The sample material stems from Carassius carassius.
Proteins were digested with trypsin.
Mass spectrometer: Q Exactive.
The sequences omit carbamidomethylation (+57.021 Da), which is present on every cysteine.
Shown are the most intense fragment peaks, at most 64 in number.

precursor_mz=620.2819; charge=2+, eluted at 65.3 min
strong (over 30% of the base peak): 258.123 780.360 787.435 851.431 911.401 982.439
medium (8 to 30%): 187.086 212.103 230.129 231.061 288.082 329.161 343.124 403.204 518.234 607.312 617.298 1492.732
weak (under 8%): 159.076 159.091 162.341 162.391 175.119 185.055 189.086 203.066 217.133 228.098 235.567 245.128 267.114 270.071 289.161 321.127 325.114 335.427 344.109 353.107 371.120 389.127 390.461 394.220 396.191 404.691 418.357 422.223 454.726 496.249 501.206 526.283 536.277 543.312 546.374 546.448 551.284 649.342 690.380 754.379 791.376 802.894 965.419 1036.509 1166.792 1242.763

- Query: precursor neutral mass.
  Taking the proton mass 1.00728 off the m/z and then multiplying by 2 gives 1238.549 Da.

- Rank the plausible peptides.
  AWAMYVDNNR (confidence 99%)

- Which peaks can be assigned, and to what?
  159.091: immonium W, 175.119: y1, 230.129: a2, 258.123: b2, 289.161: y2, 329.161: b3, 403.204: y3, 501.206: y4-NH3, 518.234: y4, 617.298: y5, 780.360: y6, 911.401: y7, 965.419: y8-NH3, 982.439: y8

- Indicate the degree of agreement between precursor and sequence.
  Taking 620.2824 as the calculated m/z, the error equals -0.8 ppm.

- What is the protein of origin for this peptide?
  E3 ubiquitin-protein ligase TRIM9 isoform X1 (trim9, A0A6P6L6Y4, Carassius auratus), residues 630 to 639; number of other genes with the same peptide: 3.

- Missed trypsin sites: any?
  No.

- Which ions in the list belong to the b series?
  b2 and b3.